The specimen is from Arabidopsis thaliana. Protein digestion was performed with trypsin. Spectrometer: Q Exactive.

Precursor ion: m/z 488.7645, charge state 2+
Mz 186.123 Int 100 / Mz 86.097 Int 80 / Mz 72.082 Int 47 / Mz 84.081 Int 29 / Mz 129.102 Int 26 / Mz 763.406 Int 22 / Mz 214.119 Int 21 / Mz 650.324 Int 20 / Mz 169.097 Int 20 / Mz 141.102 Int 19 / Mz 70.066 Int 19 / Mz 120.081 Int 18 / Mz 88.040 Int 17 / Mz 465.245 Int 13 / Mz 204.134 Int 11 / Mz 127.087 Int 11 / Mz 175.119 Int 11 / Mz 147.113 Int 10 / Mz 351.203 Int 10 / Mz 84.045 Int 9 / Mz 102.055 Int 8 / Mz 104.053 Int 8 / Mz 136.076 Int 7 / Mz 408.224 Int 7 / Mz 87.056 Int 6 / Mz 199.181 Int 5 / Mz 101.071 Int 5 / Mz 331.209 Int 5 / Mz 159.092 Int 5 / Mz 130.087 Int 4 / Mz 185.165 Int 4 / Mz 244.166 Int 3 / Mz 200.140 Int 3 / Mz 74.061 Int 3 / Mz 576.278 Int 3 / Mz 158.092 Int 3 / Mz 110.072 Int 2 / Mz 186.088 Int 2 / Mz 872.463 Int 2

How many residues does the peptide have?
10 residues in total.

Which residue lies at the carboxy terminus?
K, lysine.

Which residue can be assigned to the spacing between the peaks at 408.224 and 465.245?
The two peaks differ by 57.021; this matches glycine (G), residue mass 57.021.

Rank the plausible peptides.
1. NVLGQGGFGK [0.99]

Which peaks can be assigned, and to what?
186.123,a2
86.097,immonium L/I
72.082,immonium V
84.081,immonium K-17
129.102,y1-18
763.406,y8
214.119,b2
650.324,y7
120.081,immonium F
465.245,y5
204.134,y2
147.113,y1
351.203,y3
84.045,immonium Q-17
408.224,y4
87.056,a1
101.071,immonium Q
130.087,y1-17
576.278,y6-17
158.092,internal GQ-28
186.088,internal GQ

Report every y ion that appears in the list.
y1, y2, y3, y4, y5, y7 and y8.

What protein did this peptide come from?
Probable LRR receptor-like serine/threonine-protein kinase At5g65240 (At5g65240, C0LGX1), residues 288 to 297 (not unique: other genes encoding it, 5).